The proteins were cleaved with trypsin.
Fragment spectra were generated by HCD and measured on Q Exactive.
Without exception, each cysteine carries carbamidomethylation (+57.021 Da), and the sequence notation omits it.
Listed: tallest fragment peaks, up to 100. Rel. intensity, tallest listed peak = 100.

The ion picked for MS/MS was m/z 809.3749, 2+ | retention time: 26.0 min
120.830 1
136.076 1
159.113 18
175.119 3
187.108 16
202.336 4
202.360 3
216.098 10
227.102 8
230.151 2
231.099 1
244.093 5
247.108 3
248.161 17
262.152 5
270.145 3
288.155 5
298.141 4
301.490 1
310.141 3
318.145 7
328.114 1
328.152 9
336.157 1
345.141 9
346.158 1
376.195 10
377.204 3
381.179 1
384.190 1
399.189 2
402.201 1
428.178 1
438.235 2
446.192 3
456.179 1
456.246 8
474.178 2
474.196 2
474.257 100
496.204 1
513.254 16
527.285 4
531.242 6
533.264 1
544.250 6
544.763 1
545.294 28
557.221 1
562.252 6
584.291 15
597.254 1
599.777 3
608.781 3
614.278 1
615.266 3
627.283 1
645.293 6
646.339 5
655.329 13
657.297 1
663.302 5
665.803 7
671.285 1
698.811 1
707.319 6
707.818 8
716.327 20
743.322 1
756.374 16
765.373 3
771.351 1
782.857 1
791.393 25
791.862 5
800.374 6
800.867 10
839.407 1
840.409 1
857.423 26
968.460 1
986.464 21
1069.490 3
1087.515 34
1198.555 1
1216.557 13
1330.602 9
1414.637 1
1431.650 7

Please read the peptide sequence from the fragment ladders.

The neutral mass is 1616.735 Da for the 2+ precursor at m/z 809.3749.

y ions, from the C-terminus, starting at water plus a proton (19.018):
y1 175.119: +156.101 = R
y2 262.152: +87.033 = S
y3 376.195: +114.043 = N
y4 513.254: +137.059 = H
y5 584.291: +71.037 = A
y6 655.329: +71.038 = A
y7 756.374: +101.045 = T
y8 857.423: +101.049 = T
y9 986.464: +129.041 = E
y10 1087.515: +101.051 = T
y11 1216.557: +129.042 = E
y12 1330.602: +114.045 = N
y13 1431.650: +101.048 = T
Final y -> MH+: 186.09 = a gap that fits W, or S + V (order open)

In the b series, reading runs from the N-terminus and begins at a proton (1.007):
b2 187.108: +186.101 = a gap that fits S + V (order open)
b3 288.155: +101.047 = T
b4 402.201: +114.046 = N
b5 531.242: +129.041 = E

Result: [gap 186.101]TNETETTAAHNSR, incomplete where a mass is shown.

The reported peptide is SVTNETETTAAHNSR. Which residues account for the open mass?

The gap of 186.101 is SV, calculated 186.100.
Calculated mass 1616.739 Da; observed 1616.735 Da.

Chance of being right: 99%
Peak annotations: 1087.52 -> y10 | 857.42 -> y8 | 986.46 -> y9 | 716.33 -> y13^2 | 159.11 -> a2 | 187.11 -> b2 | 513.25 -> y4 | 756.37 -> y7 | 584.29 -> y5 | 655.33 -> y6 | 1216.56 -> y11 | 216.10 -> TN internal | 800.87 -> p-17^2 | 376.20 -> y3 | 345.14 -> TNE internal | 1330.60 -> y12 | 707.82 -> y13-17^2 | 1431.65 -> y13 | 665.80 -> y12^2 | 531.24 -> b5 | 707.32 -> y13-18^2 | 800.37 -> p-18^2 | 288.16 -> b3 | 262.15 -> y2 | 244.09 -> NE internal | 270.15 -> b3-18 | 608.78 -> y11^2 | 175.12 -> y1 | 615.27 -> b6-17 | 446.19 -> TNET internal | 599.78 -> y11-18^2 | 384.19 -> b4-18 | 614.28 -> b6-18 | 657.30 -> y12-17^2 | 968.46 -> y9-18 | 1198.56 -> y11-18 | 840.41 -> y8-18 13C | 743.32 -> b7-18 | 402.20 -> b4 | 839.41 -> y8-18 | 231.10 -> ET internal